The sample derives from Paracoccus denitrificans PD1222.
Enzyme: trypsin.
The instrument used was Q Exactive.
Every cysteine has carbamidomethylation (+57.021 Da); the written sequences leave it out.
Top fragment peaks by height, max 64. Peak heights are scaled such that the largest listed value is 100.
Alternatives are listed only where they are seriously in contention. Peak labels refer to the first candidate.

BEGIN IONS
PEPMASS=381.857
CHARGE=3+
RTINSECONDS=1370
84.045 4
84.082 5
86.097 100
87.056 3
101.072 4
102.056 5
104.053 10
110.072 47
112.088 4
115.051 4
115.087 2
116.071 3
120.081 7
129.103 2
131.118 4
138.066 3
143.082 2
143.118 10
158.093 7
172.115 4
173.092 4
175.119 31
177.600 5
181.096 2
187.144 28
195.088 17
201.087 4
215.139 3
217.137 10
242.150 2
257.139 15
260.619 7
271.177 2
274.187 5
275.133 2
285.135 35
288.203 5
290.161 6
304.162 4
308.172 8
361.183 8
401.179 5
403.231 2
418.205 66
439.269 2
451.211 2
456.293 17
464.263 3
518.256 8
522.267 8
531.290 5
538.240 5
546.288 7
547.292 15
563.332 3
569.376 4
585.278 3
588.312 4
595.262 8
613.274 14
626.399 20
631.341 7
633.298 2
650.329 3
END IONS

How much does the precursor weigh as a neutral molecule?
1142.549 Da; that is (m/z − 1.00728) times 3.

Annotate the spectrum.
175.119 [y1] | 304.162 [y2] | 361.183 [y3] | 181.096 [y3^2] | 418.205 [y4] | 531.290 [y5] | 588.312 [y6] | 285.135 [b2] | 613.274 [b6] | 158.093 [y1-17] | 401.179 [y4-17] | 451.211 [b4-18] | 538.240 [b5-18] | 595.262 [b6-18] | 257.139 [a2] | 585.278 [a6] | 87.056 [internal GG-28] | 115.051 [internal GG] | 84.045 [Imm-E-18] | 86.097 [Imm-L/I] | 102.056 [Imm-E] | 110.072 [Imm-H] | 112.088 [Imm-R-17] | 120.081 [Imm-F]

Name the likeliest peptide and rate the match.
HFPSSGLGGER
Confidence: confident
Alternative assignments: none